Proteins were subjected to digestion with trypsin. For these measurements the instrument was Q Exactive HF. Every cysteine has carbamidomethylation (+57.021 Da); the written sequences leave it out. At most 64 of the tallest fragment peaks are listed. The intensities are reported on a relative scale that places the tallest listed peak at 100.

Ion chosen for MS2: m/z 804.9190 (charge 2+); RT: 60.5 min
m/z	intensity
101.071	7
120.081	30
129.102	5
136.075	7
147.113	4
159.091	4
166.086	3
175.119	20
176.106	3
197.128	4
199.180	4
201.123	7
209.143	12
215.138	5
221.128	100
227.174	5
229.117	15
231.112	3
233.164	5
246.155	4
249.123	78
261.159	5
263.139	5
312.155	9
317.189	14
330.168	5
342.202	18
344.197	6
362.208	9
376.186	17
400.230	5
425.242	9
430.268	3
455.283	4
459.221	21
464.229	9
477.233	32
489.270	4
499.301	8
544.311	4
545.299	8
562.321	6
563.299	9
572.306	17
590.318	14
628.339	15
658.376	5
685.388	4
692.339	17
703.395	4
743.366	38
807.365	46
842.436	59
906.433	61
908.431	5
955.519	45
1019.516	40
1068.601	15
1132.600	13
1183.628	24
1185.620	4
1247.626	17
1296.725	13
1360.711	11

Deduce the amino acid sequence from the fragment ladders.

Precursor at m/z 804.9190 and 2+, hence neutral mass 1607.823 Da.

Series: y; read from: C-terminus; start: water plus a proton (19.018):
y1 175.119: +156.101 = R
y2 246.155: +71.036 = A
y3 317.189: +71.034 = A
y4 464.229: +147.040 = M(+15.99)
y5 563.299: +99.070 = V
y6 692.339: +129.040 = perhaps E
y7 807.365: +115.026 = D
y8 906.433: +99.068 = V
y9 1019.516: +113.083 = L/I
y10 1132.600: +113.084 = L/I
y11 1247.626: +115.026 = D
y12 1360.711: +113.085 = L/I
From the last y ion to the whole peptide (MH+): 248.12 = tentatively F + T, order unknown

b series, read from the N-terminus, beginning at a proton (1.007):
b2 249.123: +248.116 = tentatively F + T, order unknown
b3 362.208: +113.085 = L/I
b4 477.233: +115.025 = D
b5 590.318: +113.085 = L/I
b6 703.395: +113.077 = L/I

These singly charged ions give only part of the sequence: [248.116]LDLLVD[129.040]VM(+15.99)AAR. Each L may be isoleucine.

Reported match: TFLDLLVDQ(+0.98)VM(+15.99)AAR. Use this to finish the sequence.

- TF: calculated 248.116, observed 248.116
- Q(+0.98): calculated 129.043, observed 129.040
The peptide's calculated mass is 1607.823 Da.

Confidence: confident
Fragment matches: 120.081: immonium F; 175.119: y1; 199.180: internal-LL-28; 201.123: internal-LD-28; 221.128: a2; 227.174: internal-LL; 229.117: internal-LD; 231.112: b2-18; 233.164: internal-FL-28; 246.155: y2; 249.123: b2; 261.159: internal-FL; 317.189: y3; 342.202: internal-LDL; 344.197: b3-18; 362.208: b3; 376.186: internal-FLD; 400.230: y4-64; 455.283: internal-LDLL; 459.221: b4-18; 464.229: y4; 477.233: b4; 489.270: internal-FLDL; 499.301: y5-64; 562.321: a5; 563.299: y5; 572.306: b5-18; 590.318: b5; 628.339: y6-64; 685.388: b6-18; 692.339: y6; 703.395: b6; 743.366: y7-64; 807.365: y7; 842.436: y8-64; 906.433: y8; 955.519: y9-64; 1019.516: y9; 1068.601: y10-64; 1132.600: y10; 1183.628: y11-64; 1247.626: y11; 1360.711: y12